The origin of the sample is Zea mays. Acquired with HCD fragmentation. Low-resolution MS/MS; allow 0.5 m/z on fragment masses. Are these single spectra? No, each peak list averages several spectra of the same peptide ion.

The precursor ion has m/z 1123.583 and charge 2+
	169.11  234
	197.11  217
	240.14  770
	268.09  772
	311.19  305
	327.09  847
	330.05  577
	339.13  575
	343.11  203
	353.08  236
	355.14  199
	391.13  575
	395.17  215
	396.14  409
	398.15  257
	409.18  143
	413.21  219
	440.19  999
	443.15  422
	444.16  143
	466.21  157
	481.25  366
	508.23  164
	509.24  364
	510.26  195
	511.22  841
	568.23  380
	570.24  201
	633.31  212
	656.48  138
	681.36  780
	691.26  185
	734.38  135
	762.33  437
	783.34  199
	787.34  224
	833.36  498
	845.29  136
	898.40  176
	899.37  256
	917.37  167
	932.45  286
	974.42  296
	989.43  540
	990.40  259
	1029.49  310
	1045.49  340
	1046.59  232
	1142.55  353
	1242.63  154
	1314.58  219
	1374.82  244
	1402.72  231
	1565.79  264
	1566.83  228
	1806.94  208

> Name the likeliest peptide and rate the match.
GDPGIAGLYDELLVAEELKPF
Est. probability: 0.99

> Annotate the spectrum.
b5 = 440.19 | b4 = 327.09 | b6 = 511.22 | b8 = 681.36 | y3 = 391.13 | y18(2+) = 989.43 | y7 = 833.36 | y6 = 762.33 | b7 = 568.23 | y9 = 1045.49 | y8 = 932.45 | y13 = 1565.79 | y9 iso1 = 1046.59 | y12 = 1402.72 | y13 iso1 = 1566.83 | b13 = 1314.58 | y5 = 633.31 | y16 = 1806.94 | y13(2+) = 783.34

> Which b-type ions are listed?
b4, b5, b6, b7, b8 and b13.

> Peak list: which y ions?
y3, y5, y6, y7, y8, y9, y12, y13, y16 and y18.

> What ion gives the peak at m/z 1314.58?
m/z 1314.58 is b13: the first 13 residues (GDPGIAGLYDELL), charge 1+.